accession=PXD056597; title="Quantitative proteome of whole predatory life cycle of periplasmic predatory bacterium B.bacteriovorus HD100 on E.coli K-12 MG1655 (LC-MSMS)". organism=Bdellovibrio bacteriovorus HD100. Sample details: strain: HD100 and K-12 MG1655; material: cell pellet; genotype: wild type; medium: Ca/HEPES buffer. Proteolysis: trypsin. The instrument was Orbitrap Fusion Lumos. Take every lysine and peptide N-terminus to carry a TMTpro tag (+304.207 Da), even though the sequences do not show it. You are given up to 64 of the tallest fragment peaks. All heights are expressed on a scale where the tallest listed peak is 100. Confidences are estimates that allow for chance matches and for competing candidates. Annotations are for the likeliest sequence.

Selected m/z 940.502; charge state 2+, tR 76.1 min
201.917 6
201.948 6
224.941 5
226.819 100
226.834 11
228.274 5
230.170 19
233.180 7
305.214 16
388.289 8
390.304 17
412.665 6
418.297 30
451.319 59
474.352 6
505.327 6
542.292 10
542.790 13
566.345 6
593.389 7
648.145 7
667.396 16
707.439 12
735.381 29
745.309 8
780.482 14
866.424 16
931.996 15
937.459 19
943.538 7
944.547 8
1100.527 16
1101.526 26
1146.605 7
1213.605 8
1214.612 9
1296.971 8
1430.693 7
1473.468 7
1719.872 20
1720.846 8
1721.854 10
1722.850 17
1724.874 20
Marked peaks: 305.21 = tag ion, 390.30 = a1, 418.30 = b1, 451.32 = y1, 505.33 = b2, 566.35 = y2, 667.40 = y3, 735.38 = b4, 780.48 = y4, 866.42 = b5, 937.46 = b6, 943.54 = y5, 944.55 = y5 isotope, 1100.53 = b7, 1213.61 = b8, 1214.61 = b8 isotope
Call: ISDDMAYLTDK
Probability: 99%
Mods: only the fixed ones
Molecular formula: C70[13C]14H136N14[15N]4O27S
Calculated mass: 1878.9894 Da
Explained intensity: 42%
Protein match: ABC-type organic solvent resistance transport system substrate-bindin protein (Bd3803, Q6MGW6)
Location: 206-216
Protein's organism: Bdellovibrio bacteriovorus
Residues the ladder does not order: none